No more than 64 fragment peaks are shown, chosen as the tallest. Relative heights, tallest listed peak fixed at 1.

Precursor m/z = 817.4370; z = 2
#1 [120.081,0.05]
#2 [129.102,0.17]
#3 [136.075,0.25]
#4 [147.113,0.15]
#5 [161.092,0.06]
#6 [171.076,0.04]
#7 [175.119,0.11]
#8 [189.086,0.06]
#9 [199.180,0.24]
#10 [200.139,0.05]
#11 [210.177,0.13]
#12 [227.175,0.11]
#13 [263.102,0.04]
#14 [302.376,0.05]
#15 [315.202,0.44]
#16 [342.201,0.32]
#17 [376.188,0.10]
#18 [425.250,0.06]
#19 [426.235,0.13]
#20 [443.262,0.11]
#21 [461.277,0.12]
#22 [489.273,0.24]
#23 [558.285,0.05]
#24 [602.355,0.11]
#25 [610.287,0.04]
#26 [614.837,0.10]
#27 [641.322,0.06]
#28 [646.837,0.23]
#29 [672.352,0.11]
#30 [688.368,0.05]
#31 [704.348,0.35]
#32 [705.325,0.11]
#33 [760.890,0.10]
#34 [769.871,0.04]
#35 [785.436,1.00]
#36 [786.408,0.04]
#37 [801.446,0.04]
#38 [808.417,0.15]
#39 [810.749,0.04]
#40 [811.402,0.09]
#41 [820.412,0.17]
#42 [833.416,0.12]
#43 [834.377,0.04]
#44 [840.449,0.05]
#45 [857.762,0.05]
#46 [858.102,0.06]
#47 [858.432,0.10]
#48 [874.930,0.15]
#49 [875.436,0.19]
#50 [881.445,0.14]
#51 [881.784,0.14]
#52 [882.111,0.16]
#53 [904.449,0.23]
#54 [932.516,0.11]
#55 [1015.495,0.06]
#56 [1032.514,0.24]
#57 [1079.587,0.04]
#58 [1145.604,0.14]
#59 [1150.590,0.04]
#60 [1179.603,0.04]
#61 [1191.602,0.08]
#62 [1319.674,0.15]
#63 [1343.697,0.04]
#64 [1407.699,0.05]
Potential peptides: {"LIDFLQAKM(+15.99)DQPAK": 0.99}
Mods: oxidation on M9
Chemical formula: C73H120N18O22S
Precursor error: +3.0 ppm
Intensity explained: 70%
Bonds covered: 12 of 13
Protein: Citron Rho-interacting kinase (CIT, O14578)
Position in protein: 1222-1235
Organism: Homo sapiens
Measured neutral mass: 1632.859 Da
Residues the ladder does not order: P12-A13
Peak annotations: 785.436 = parent-CH4SO 2+ | 315.202 = y3 | 704.348 = y12 2+ | 342.201 = b3 | 489.273 = b4 | 1032.514 = y9 | 199.180 = a2 | 646.837 = y11 2+ | 904.449 = y8 | 129.102 = y1-H2O | 147.113 = y1 | 1319.674 = b11 | 808.417 = parent-H2O 2+ | 1145.604 = y10 | 426.235 = y4-NH3 | 833.416 = y7 | 461.277 = a4 | 602.355 = b5 | 227.175 = b2 | 672.352 = y12-CH4SO 2+ | 705.325 = y6 | 443.262 = y4 | 376.188 = internal IDF | 614.837 = y11-CH4SO 2+ | 760.890 = y13 2+ | 1191.602 = b10 | 425.250 = y4-H2O | 641.322 = y6-CH4SO | 1015.495 = y9-NH3 | 120.081 = F immonium | 558.285 = y5 | 1407.699 = y12 | 200.139 = y2-H2O | 263.102 = internal DF | 1343.697 = y12-CH4SO | 801.446 = b7

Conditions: Sampled organism(s): Homo sapiens. Protease used: trypsin. MS2 fragmentation method: HCD.